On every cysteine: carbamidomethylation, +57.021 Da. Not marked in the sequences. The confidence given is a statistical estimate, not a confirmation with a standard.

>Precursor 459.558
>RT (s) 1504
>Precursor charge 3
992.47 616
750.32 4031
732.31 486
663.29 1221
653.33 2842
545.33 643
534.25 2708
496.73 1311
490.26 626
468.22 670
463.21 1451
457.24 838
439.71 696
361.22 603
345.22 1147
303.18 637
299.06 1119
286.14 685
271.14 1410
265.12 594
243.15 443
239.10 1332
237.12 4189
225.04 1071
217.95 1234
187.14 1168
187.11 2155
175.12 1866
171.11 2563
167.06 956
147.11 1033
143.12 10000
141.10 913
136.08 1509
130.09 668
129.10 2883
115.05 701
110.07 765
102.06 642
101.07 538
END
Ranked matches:
1. GLDVK(gg)SEACQR (prob. 99%)
Modifications: a diglycine remnant of ubiquitin on K5; Elemental formula: C54H93N19O21S; Theoretical neutral mass: 1375.6514 Da; Explained intensity: 49%; Cleavages seen: 9 of 10; Measured neutral mass: 1375.652 Da
Annotation: y(1) at 175.12; y(2) at 303.18; y(3) at 463.21; y(4) at 534.25; y(5) at 663.29; y(6) at 750.32; y(7) at 992.47; y(7)^2 at 496.73; b(2) at 171.11; b(3) at 286.14; y(6)-H2O at 732.31; a(2) at 143.12; int. DVK(gg) at 457.24; immonium Q at 101.07; immonium E at 102.06

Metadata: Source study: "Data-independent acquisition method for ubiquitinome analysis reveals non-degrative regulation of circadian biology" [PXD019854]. Sample organism: Homo sapiens. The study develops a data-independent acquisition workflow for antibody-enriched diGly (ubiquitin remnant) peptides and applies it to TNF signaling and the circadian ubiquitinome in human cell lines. The sample: strain: U2OS; material: cells; treatment: MG132 (proteasome inhibitor); dose: 10 µM; time: 4 h; medium: DMEM with 10% fetal bovine serum; extract: diGly (K-ε-GG) antibody enrichment; fraction: pool P1. For digestion, trypsin was used. Instrument = Q Exactive; fragmentation = HCD.